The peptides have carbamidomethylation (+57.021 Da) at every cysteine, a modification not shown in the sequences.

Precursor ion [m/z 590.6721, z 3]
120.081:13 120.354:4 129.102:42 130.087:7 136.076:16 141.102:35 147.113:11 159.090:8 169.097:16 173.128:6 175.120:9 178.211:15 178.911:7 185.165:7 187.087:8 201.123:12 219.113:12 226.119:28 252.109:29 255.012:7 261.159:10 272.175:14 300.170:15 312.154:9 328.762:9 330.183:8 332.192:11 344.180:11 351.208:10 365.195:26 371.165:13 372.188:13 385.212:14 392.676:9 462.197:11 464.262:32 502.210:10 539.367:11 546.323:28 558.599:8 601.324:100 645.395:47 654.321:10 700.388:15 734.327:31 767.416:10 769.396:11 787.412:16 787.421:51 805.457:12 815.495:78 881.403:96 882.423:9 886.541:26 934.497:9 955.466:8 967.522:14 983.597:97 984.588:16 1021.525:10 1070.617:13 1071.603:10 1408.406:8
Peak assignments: 147.113 y1, 261.159 y3, 332.192 y4, 546.323 y6, 645.395 y7, 815.495 y9, 886.541 y10, 983.597 y11, 1070.617 y12, 252.109 b2, 365.195 b3, 464.262 b4, 601.324 b5, 700.388 b6, 787.421 b7, 129.102 y1-H2O, 130.087 y1-NH3, 769.396 b7-H2O, 385.212 b7-H2O 2+, 141.102 int. PA-CO, 169.097 int. PA, 173.128 int. VT-CO, 201.123 int. VT, 226.119 int. PAG
Match: NHIVHVSPAGLVTIAGGK
Confidence: 0.99
PTMs: none
Error: -0.2 ppm
Intensity explained: 59%
Bonds covered: 13 of 17
Neutral mass: 1768.994 Da
Order not fixed by the main ion series: N1-H2, G10-L11, T13-I14

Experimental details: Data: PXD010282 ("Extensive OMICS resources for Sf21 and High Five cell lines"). Species in the dataset: Spodoptera frugiperda and Trichoplusia ni. Recorded for this sample: strain: High Five; material: cells; extract: tryptic peptides, high pH reversed-phase prefractionated; method: MaxQuant Andromeda peak list, HCD FTMS. Protease: trypsin. Charge deconvolution was applied to those fragments whose charge was readable.